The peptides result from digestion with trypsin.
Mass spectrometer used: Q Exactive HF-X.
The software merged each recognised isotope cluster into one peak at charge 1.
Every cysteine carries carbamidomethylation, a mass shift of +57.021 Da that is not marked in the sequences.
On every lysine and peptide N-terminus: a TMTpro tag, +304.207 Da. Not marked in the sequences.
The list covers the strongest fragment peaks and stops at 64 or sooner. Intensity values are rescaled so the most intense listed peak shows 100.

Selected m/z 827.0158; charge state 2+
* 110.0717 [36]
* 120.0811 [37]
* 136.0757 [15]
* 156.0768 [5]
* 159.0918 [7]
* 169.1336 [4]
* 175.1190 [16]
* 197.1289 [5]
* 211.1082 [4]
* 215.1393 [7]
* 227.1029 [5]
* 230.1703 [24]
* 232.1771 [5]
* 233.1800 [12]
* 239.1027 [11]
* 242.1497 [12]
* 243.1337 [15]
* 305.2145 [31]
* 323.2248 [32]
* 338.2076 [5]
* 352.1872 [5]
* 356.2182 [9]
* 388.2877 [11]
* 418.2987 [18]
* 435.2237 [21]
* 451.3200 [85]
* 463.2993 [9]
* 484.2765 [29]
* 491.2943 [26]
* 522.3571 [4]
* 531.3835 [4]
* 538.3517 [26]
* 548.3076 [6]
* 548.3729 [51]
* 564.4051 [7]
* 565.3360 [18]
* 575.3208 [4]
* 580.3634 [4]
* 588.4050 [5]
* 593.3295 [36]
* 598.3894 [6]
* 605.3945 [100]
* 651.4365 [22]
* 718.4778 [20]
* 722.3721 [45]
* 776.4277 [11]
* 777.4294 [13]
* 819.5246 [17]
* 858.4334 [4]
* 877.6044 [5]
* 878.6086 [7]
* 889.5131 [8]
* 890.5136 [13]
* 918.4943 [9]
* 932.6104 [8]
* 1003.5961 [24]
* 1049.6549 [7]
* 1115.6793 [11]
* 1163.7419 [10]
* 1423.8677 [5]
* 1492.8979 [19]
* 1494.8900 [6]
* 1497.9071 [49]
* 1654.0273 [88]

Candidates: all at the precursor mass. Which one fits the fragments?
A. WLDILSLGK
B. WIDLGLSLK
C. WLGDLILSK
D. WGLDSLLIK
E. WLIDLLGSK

Final answer: C, WLGDLILSK. Match counts for b and y ions: 3 for A, 6 for B, 9 for C, 6 for D and 5 for E.

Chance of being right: 0.99
Explained peaks:
451.32: y1 +K
538.35: y2 +S
651.44: y3 +L
877.60: y5 +LI
1049.65: y7 +GD
491.29: b1 +W
776.43: b4 +LGD
889.51: b5 +L
1115.68: b7 +IL
463.30: a1
159.09: imm. W
305.21: whole tag